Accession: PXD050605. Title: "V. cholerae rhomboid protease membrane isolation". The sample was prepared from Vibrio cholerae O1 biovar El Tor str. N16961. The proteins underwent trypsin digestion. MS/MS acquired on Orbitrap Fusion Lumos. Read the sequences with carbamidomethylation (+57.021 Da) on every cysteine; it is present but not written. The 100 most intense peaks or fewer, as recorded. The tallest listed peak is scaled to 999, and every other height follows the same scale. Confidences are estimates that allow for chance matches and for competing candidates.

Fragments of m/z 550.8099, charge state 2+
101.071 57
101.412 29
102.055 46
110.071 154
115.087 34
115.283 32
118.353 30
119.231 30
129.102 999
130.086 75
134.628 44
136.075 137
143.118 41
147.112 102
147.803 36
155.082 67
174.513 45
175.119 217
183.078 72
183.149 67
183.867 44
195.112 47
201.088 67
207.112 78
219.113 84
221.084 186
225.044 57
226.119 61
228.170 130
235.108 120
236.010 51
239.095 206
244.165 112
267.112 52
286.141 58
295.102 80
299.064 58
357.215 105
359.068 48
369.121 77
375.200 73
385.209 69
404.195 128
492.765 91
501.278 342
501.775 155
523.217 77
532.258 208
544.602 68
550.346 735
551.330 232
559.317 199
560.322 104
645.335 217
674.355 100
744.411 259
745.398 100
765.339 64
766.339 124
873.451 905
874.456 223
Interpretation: VKEVLQCPK (prob. 0.99)
Elemental formula: C48H85N13O14S; Theoretical neutral mass: 1099.6060 Da; Explained intensity: 49%; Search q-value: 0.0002; Protein match: Chemotaxis protein CheV (VC_2202, Q9KQ05)
Annotation:
| m/z | ion |
|---|---|
| 101.071 | Q immonium |
| 102.055 | E immonium |
| 129.102 | y1-H2O |
| 130.086 | y1-NH3 |
| 147.112 | y1 |
| 228.170 | b2 |
| 244.165 | y2 |
| 357.215 | b3 |
| 404.195 | y3 |
| 492.765 | y8-NH3^2 |
| 501.278 | y8^2 |
| 501.775 | y8^2 isotope |
| 532.258 | y4 |
| 645.335 | y5 |
| 744.411 | y6 |
| 873.451 | y7 |
| 874.456 | y7 isotope |